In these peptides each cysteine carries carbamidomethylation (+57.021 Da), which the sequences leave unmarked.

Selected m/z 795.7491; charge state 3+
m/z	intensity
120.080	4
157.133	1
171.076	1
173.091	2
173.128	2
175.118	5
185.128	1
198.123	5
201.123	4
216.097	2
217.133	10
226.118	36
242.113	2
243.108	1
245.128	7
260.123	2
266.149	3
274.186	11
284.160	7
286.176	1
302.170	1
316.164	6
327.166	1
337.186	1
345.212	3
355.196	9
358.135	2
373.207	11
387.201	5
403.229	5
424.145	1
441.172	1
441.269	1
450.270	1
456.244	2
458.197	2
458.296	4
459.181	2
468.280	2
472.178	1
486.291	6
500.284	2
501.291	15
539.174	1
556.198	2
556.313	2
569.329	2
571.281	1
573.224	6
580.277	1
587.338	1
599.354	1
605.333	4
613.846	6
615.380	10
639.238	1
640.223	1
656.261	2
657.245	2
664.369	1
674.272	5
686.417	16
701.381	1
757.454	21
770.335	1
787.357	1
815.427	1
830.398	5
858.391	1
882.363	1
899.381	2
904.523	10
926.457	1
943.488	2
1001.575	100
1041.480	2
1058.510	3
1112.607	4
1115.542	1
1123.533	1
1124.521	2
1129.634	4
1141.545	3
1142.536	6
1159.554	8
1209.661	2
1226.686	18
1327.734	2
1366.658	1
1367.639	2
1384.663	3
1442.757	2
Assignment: LSTAITNNQDTPQPFAAIVEVR
Certainty: high, 99%
Modified residues: none
Precursor error: -3.4 ppm
Cleavages seen: 19 of 21
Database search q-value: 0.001
Source protein: Uncharacterized protein (NVIE_016740, A0A060HS03)
Peak annotations: 120.08 -> Imm-F, 157.13 -> int AI-CO, 173.09 -> int TA, 173.13 -> a2, 175.12 -> y1, 185.13 -> int AI, 198.12 -> int PQ-CO, 201.12 -> b2, 216.10 -> int TN, 217.13 -> int PF-CO, 226.12 -> int PQ, 242.11 -> int STA-H2O, 243.11 -> int NQ, 245.13 -> int PF, 260.12 -> int STA, 274.19 -> y2, 284.16 -> b3-H2O, 286.18 -> int TAI, 302.17 -> b3, 316.16 -> int PFA, 327.17 -> int TPQ, 345.21 -> a4, 355.20 -> b4-H2O, 358.14 -> int NQD, 373.21 -> b4, 387.20 -> int PFAA, 403.23 -> y3, 441.27 -> int IVEV, 458.20 -> int TNNQ, 458.30 -> a5, 459.18 -> int NQDT, 468.28 -> b5-H2O, 472.18 -> int NNQD, 486.29 -> b5, 500.28 -> int PFAAI, 501.29 -> y9++, 556.31 -> y10-H2O++, 569.33 -> b6-H2O, 587.34 -> b6, 599.35 -> int PFAAIV, 605.33 -> y11-NH3++, 613.85 -> y11++, 615.38 -> y5, 664.37 -> y12++, 686.42 -> y6, 701.38 -> b7, 757.45 -> y7, 815.43 -> b8, 904.52 -> y8, 926.46 -> b9-NH3, 943.49 -> b9, 1001.58 -> y9, 1041.48 -> b10-NH3, 1058.51 -> b10, 1112.61 -> y10-NH3, 1129.63 -> y10, 1141.55 -> b11-H2O, 1142.54 -> b11-NH3, 1159.55 -> b11, 1209.66 -> y11-NH3, 1226.69 -> y11, 1327.73 -> y12, 1366.66 -> b13-H2O, 1367.64 -> b13-NH3, 1384.66 -> b13, 1442.76 -> y13

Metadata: Sample species: Nitrososphaera viennensis EN76. Recorded for this sample: strain: EN76; material: membrane protein complex (ammonia monooxygenase band); treatment: DSSO cross-linking; medium: freshwater medium with ammonium chloride and pyruvate, continuous culture; extract: DDM membrane extract, BN-PAGE band 7. Proteolysis: trypsin. Instrument and fragmentation method: Q Exactive HF, HCD.